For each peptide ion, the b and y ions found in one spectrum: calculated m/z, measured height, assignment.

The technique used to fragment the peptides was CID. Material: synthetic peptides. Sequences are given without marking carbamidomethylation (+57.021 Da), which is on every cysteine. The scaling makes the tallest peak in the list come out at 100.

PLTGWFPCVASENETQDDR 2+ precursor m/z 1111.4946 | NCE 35
312.192 1 b(3)
369.213 1 b(4)
405.173 1 y(3)
533.231 2 y(4)
547.223 1 y(9)^2
555.293 7 b(5)
634.279 6 y(5)
702.361 20 b(6)
760.818 5 y(13)^2
763.322 4 y(6)
799.414 1 b(7)
877.365 9 y(7)
927.392 2 y(15)^2
955.902 2 y(16)^2
959.444 2 b(8)
1006.407 9 y(8)
1006.426 9 y(17)^2
1058.513 9 b(9)
1062.968 1 y(18)^2
1093.439 21 y(9)
1129.550 4 b(10)
1164.476 21 y(10)
1216.582 2 b(11)
1263.545 6 y(11)
1345.625 2 b(12)
1423.575 5 y(12)
1459.667 2 b(13)
1520.628 100 y(13)
1588.710 3 b(14)
1667.697 22 y(14)
1689.758 1 b(15)
1817.816 1 b(16)
1853.776 1 y(15)
1910.797 2 y(16)
1932.843 2 b(17)

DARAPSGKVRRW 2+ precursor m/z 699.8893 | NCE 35
205.097 1 y(1)
328.162 1 b(7)^2
343.172 1 b(3)
361.198 2 y(2)
392.209 1 b(8)^2
401.246 1 y(6)^2
414.210 1 b(4)
493.288 1 y(8)^2
511.262 1 b(5)
517.299 1 y(3)
519.794 10 b(10)^2
597.844 100 b(11)^2
598.294 100 b(6)
606.857 3 y(10)^2
616.368 1 y(4)
642.376 45 y(11)^2
655.316 1 b(7)
744.463 1 y(5)
801.484 1 y(6)
882.479 1 b(9)
985.569 1 y(8)
1038.580 2 b(10)
1056.606 1 y(9)
1194.681 1 b(11)

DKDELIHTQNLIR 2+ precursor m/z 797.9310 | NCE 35
244.129 1 b(2)
288.203 1 y(2)
359.156 4 b(3)
401.287 2 y(3)
426.217 1 b(7)^2
441.251 2 y(7)^2
476.740 1 b(8)^2
488.199 3 b(4)
497.793 1 y(8)^2
515.330 6 y(4)
540.770 1 b(9)^2
554.335 1 y(9)^2
601.283 10 b(5)
618.857 9 y(10)^2
643.389 13 y(5)
654.333 1 b(11)^2
676.370 17 y(11)^2
710.875 1 b(12)^2
714.367 19 b(6)
740.418 47 y(12)^2
744.436 39 y(6)
851.426 20 b(7)
881.495 100 y(7)
952.473 6 b(8)
994.579 39 y(8)
1080.532 4 b(9)
1107.663 15 y(9)
1194.575 2 b(10)
1236.706 8 y(10)
1307.659 3 b(11)
1351.733 4 y(11)
1420.743 8 b(12)
1479.828 1 y(12)

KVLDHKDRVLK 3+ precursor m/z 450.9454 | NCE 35
130.602 3 y(2)^2
147.113 6 y(1)
171.131 1 b(3)^2
180.136 1 y(3)^2
228.171 3 b(2)
228.644 3 b(4)^2
258.187 8 y(4)^2
260.197 4 y(2)
297.174 2 b(5)^2
315.700 1 y(5)^2
341.255 3 b(3)
359.265 3 y(3)
361.221 14 b(6)^2
418.735 7 b(7)^2
448.277 1 y(7)^2
456.282 100 b(4)
496.785 5 b(8)^2
505.791 7 y(8)^2
515.366 20 y(4)
546.320 2 b(9)^2
593.341 13 b(5)
602.862 58 b(10)^2
630.393 52 y(5)
721.436 2 b(6)
758.488 18 y(6)
836.462 2 b(7)
895.547 1 y(7)
992.564 1 b(8)
1010.574 1 y(8)

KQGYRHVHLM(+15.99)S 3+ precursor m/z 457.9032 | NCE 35
129.084 2 b(2)^2
253.085 20 y(2)
257.161 6 b(2)
317.177 7 b(5)^2
366.169 43 y(3)
435.241 86 b(7)^2
503.770 93 b(8)^2
529.764 66 y(8)^2
558.274 51 y(9)^2
560.312 100 b(9)^2
622.304 57 y(10)^2
633.347 26 b(5)
739.356 2 y(6)
770.406 4 b(6)

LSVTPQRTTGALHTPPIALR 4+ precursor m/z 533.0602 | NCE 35
175.119 1 y(1)
180.124 1 y(3)^2
201.123 17 b(2)
285.192 1 y(5)^2
288.203 1 y(2)
300.192 2 b(3)
302.184 1 y(8)^3
333.719 18 y(6)^2
359.240 1 y(3)
363.557 1 y(10)^3
382.565 1 y(11)^3
384.242 3 y(7)^2
391.730 1 b(7)^2
401.239 8 b(4)
416.247 1 y(12)^3
442.253 2 b(8)^2
452.772 2 y(8)^2
454.921 2 b(13)^3
472.324 2 y(4)
492.777 5 b(9)^2
498.292 1 b(5)
501.963 3 y(14)^3
509.314 2 y(9)^2
521.288 3 b(10)^2
544.650 1 y(15)^3
544.832 1 y(10)^2
553.306 1 b(16)^3
556.807 1 b(11)^2
569.377 3 y(5)
573.343 8 y(11)^2
610.683 67 y(17)^3
613.349 1 b(12)^2
614.679 1 b(18)^3
623.867 2 y(12)^2
626.351 1 b(6)
652.374 2 b(19)^3
666.430 22 y(6)
672.716 100 y(19)^3
681.878 3 b(13)^2
732.402 11 b(14)^2
752.441 1 y(14)^2
767.477 2 y(7)
782.452 1 b(7)
816.471 1 y(15)^2
864.997 1 y(16)^2
883.500 1 b(8)
904.536 1 y(8)
915.521 1 y(17)^2
921.515 1 b(18)^2
978.057 1 b(19)^2
984.547 1 b(9)
1041.569 1 b(10)
1088.657 1 y(10)
1112.606 1 b(11)
1225.690 1 b(12)
1246.727 1 y(12)

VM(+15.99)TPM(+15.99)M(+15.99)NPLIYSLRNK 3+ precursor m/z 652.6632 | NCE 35
209.132 3 y(3)^2
247.111 24 b(2)
261.156 7 y(2)
309.190 7 y(5)^2
348.159 38 b(3)
390.722 10 y(6)^2
417.257 12 y(3)
445.212 12 b(4)
447.264 11 y(7)^2
530.341 18 y(4)
552.332 30 y(9)^2
592.247 24 b(5)
609.354 80 y(10)^2
617.373 100 y(5)
682.871 22 y(11)^2
756.389 30 y(12)^2
780.436 50 y(6)
848.417 54 b(14)^2
853.325 18 b(7)
893.520 43 y(7)
905.438 32 b(15)^2
928.957 10 y(15)^2
950.378 11 b(8)
1006.604 11 y(8)
1063.462 9 b(9)
1103.657 2 y(9)
1176.546 19 b(10)
1339.609 1 b(11)

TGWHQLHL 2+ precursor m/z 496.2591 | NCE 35
159.076 12 b(2)
269.161 17 y(2)
324.185 10 y(5)^2
345.156 7 b(3)
362.182 2 b(6)^2
382.245 8 y(3)
417.224 78 y(6)^2
430.712 100 b(7)^2
445.735 18 y(7)^2
482.215 11 b(4)
510.303 10 y(4)
610.273 7 b(5)
647.362 39 y(5)
723.357 18 b(6)
833.442 4 y(6)
860.416 4 b(7)
890.463 1 y(7)

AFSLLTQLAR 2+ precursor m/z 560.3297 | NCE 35
175.119 11 y(1)
219.113 17 b(2)
246.156 39 y(2)
306.145 10 b(3)
351.219 1 y(6)^2
359.240 29 y(3)
419.229 11 b(4)
451.277 16 y(8)^2
487.299 39 y(4)
524.811 5 y(9)^2
532.313 56 b(5)
588.346 100 y(5)
633.361 18 b(6)
701.430 60 y(6)
761.419 18 b(7)
814.515 16 y(7)
874.503 45 b(8)
901.547 57 y(8)
945.540 33 b(9)

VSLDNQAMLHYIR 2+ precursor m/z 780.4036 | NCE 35
288.203 10 y(2)
300.192 9 b(3)
415.219 6 b(4)
451.266 48 y(3)
452.247 6 y(7)^2
516.276 6 y(8)^2
529.262 13 b(5)
555.274 11 b(10)^2
573.298 56 y(9)^2
588.325 100 y(4)
630.811 84 y(10)^2
657.320 11 b(6)
687.353 79 y(11)^2
693.348 16 b(12)^2
701.409 64 y(5)
728.357 35 b(7)
730.869 46 y(12)^2
832.450 50 y(6)
859.398 15 b(8)
903.487 67 y(7)
972.482 20 b(9)
1031.546 24 y(8)
1109.541 33 b(10)
1145.588 25 y(9)
1260.615 22 y(10)
1272.604 18 b(11)
1373.699 3 y(11)
1385.688 40 b(12)
1460.731 1 y(12)

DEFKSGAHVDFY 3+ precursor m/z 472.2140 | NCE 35
182.081 100 y(1)
245.077 30 b(2)
260.624 1 b(4)^2
304.140 1 b(5)^2
329.150 14 y(2)
368.169 3 b(7)^2
376.174 2 y(6)^2
392.145 11 b(3)
436.698 6 b(8)^2
444.177 7 y(3)
486.233 8 b(9)^2
512.248 7 y(9)^2
520.240 4 b(4)
543.746 47 b(10)^2
607.272 5 b(5)
650.304 3 y(11)^2
664.294 1 b(6)
680.304 2 y(5)
735.331 1 b(7)
751.341 1 y(6)
808.362 1 y(7)
872.390 1 b(8)
895.394 1 y(8)
971.458 1 b(9)
1023.489 1 y(9)
1086.485 1 b(10)

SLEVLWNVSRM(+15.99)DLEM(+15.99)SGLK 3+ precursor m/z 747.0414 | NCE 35
260.197 3 y(2)
276.147 1 y(5)^2
317.218 2 y(3)
330.166 9 b(3)
397.210 3 y(7)^2
404.250 8 y(4)
429.234 11 b(4)
454.723 1 y(8)^2
528.241 5 y(9)^2
542.318 15 b(5)
551.286 18 y(5)
592.825 6 b(10)^2
606.292 21 y(10)^2
649.808 31 y(11)^2
666.342 15 b(11)^2
680.328 68 y(6)
699.342 16 y(12)^2
723.856 73 b(12)^2
728.398 48 b(6)
756.363 27 y(13)^2
780.398 40 b(13)^2
793.412 15 y(7)
842.441 7 b(7)
844.919 26 b(14)^2
849.403 100 y(14)^2
905.945 38 y(15)^2
908.439 7 y(8)
941.509 13 b(8)
955.479 50 y(16)^2
961.953 7 b(16)^2
1020.000 92 y(17)^2
1028.541 5 b(9)
1055.475 20 y(9)
1184.642 6 b(10)
1211.576 1 y(10)
1331.678 1 b(11)
1397.676 1 y(12)
1446.705 2 b(12)
1559.789 1 b(13)
1688.831 1 b(14)